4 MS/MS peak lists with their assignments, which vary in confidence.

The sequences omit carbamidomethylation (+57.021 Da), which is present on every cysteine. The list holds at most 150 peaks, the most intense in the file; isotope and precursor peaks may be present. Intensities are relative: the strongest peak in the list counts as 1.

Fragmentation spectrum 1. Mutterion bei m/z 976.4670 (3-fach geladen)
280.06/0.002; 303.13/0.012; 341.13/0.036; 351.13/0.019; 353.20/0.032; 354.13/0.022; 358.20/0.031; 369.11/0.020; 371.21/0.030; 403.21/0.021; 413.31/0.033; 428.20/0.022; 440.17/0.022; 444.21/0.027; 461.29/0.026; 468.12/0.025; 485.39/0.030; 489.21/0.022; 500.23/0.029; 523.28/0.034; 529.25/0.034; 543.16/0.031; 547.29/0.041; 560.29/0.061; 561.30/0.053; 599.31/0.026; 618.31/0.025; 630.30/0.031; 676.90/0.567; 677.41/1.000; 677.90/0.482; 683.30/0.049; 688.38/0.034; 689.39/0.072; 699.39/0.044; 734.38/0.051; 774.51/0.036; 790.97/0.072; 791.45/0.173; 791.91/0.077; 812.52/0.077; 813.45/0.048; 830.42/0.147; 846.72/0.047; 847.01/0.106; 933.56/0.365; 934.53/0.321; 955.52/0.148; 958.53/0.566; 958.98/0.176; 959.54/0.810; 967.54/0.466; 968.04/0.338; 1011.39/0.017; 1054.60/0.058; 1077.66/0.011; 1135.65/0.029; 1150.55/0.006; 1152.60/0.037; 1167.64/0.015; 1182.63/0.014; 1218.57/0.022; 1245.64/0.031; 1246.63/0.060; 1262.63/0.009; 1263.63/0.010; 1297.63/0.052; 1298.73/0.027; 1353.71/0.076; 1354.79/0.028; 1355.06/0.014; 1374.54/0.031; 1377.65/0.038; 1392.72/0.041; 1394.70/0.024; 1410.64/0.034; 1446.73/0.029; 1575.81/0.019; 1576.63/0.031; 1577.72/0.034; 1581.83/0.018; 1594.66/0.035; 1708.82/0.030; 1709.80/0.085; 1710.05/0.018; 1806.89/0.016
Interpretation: unassigned

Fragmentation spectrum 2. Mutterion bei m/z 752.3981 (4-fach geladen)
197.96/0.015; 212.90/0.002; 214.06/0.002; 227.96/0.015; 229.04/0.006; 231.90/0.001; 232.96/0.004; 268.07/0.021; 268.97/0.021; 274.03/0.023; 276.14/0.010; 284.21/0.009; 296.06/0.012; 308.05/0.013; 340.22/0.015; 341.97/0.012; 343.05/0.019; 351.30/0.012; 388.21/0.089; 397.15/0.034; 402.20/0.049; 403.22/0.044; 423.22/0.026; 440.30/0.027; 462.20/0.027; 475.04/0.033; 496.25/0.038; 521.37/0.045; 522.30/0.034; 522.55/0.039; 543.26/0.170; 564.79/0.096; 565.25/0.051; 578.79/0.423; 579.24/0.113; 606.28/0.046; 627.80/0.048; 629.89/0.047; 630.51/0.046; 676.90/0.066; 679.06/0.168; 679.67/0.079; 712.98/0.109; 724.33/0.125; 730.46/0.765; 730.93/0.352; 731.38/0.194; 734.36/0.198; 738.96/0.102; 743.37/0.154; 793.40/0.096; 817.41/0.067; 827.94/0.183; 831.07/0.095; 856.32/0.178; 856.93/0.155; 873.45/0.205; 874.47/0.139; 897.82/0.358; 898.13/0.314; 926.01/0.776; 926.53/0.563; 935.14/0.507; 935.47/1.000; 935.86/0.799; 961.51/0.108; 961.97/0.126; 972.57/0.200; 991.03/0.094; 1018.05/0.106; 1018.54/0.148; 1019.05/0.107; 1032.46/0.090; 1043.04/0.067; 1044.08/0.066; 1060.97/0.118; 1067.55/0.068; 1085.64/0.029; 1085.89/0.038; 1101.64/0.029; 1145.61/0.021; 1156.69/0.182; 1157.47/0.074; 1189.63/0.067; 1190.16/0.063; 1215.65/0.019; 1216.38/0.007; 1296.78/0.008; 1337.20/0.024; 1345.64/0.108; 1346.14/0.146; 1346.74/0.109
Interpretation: AQASTHGVGLYAPVACAGPLLVNELEALGK
Probability: 90%
Peak labels: 388.21 (y4); 543.26 (b11^2+ or y10^2+); 578.79 (b12^2+); 630.51 (y6); 724.33 (a8); 734.36 (b8-H2O); 827.94 (b17^2+ or y16^2+); 873.45 (y8); 874.47 (y8 M+1); 926.01 (y18^2+); 961.51 (b20^2+ or y19^2+); 972.57 (y9); 1018.05 (b21^2+); 1043.04 (y20^2+); 1156.69 (b12); 1346.14 (b27^2+)

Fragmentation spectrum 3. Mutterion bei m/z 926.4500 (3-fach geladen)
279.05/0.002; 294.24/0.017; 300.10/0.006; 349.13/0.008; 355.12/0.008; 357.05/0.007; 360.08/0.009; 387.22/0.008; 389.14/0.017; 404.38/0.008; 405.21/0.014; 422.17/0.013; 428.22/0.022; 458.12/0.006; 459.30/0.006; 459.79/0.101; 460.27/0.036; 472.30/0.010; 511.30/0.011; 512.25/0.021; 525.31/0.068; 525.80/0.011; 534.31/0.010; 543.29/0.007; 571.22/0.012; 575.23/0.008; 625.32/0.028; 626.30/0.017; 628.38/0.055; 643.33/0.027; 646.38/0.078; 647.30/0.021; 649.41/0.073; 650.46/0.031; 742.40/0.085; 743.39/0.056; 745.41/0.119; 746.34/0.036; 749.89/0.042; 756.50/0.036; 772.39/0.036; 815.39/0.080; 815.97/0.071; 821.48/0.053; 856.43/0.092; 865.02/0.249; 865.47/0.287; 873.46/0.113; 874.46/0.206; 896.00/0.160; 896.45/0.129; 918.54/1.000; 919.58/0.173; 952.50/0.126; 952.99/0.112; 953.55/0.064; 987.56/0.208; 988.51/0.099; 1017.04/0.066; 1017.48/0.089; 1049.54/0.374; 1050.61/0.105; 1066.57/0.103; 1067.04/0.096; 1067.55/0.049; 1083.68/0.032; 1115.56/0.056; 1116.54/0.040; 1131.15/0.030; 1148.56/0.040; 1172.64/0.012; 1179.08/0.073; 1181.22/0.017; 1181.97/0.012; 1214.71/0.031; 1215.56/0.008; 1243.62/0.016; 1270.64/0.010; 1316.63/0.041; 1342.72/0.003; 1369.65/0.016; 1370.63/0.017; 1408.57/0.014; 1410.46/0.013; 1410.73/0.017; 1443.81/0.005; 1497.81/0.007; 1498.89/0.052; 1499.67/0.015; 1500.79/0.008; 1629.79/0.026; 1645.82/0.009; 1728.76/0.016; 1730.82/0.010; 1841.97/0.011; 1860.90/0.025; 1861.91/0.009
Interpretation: TTDVTGAVELPEGVEMVMPGDNIQFK
Probability: 99%
Peak labels: 459.79 (y8^2+); 525.31 (y9^2+); 628.38 (b7-H2O); 646.38 (b7); 647.30 (b7 M+1); 649.41 (y5); 650.46 (y5 M+1); 745.41 (b8); 749.89 (b15^2+); 815.39 (b16^2+); 821.48 (y7); 865.02 (b17^2+); 874.46 (b9); 896.00 (y16^2+); 918.54 (y8); 919.58 (y8 M+1); 952.50 (y17^2+); 987.56 (b10); 988.51 (b10 M+1); 1017.48 (y18^2+); 1049.54 (y9); 1050.61 (y9 M+1); 1066.57 (y19^2+ or b11-H2O); 1148.56 (y10); 1270.64 (b13); 1498.89 (b15); 1629.79 (b16)

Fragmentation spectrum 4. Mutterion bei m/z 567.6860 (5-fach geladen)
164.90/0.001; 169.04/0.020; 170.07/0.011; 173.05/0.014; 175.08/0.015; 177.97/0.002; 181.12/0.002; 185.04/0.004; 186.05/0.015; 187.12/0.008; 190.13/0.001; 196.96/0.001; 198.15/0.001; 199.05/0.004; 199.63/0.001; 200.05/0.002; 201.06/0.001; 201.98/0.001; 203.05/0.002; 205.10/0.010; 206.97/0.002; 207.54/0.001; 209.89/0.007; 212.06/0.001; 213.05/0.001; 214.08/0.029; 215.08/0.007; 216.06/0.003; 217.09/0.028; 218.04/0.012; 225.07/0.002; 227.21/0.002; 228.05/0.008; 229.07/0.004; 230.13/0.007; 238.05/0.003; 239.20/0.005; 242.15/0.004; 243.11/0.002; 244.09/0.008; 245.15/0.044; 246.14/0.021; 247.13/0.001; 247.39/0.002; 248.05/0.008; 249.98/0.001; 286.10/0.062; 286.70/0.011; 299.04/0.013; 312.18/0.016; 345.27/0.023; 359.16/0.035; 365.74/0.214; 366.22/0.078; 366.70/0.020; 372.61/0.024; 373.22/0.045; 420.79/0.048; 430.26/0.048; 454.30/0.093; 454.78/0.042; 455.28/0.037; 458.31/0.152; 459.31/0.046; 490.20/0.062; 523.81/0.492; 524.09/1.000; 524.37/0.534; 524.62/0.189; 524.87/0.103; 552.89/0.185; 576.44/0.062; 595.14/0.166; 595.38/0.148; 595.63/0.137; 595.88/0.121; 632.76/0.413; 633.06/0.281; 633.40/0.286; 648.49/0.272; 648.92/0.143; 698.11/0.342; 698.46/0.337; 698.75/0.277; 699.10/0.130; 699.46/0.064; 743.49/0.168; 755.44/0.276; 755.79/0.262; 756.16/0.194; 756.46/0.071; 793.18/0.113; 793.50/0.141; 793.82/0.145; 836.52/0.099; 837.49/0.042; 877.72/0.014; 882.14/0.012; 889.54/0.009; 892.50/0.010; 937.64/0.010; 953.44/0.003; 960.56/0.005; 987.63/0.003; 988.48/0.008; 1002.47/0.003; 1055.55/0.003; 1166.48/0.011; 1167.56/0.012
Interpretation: IMNVLGDPVDGKGEVQCDQRTPIHR
Probability: 90%
Peak labels: 217.09 (a2); 245.15 (b2); 359.16 (b3); 430.26 (a4); 454.30 (y7^2+); 458.31 (b4); 459.31 (b4 M+1); 632.76 (y16^3+); 648.92 (b13^2+); 698.11 (y18^3+); 743.49 (b7); 755.44 (y20^3+); 793.50 (y21^3+)

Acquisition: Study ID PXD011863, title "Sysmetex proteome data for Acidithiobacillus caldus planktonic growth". Derived from Acidithiobacillus caldus. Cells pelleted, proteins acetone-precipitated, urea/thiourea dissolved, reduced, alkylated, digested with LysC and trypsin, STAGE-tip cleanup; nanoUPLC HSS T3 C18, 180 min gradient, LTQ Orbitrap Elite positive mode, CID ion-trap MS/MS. Peptides were generated by digestion with trypsin. MS used: LTQ Orbitrap Elite. Low-resolution MS/MS; allow 0.5 m/z on fragment masses.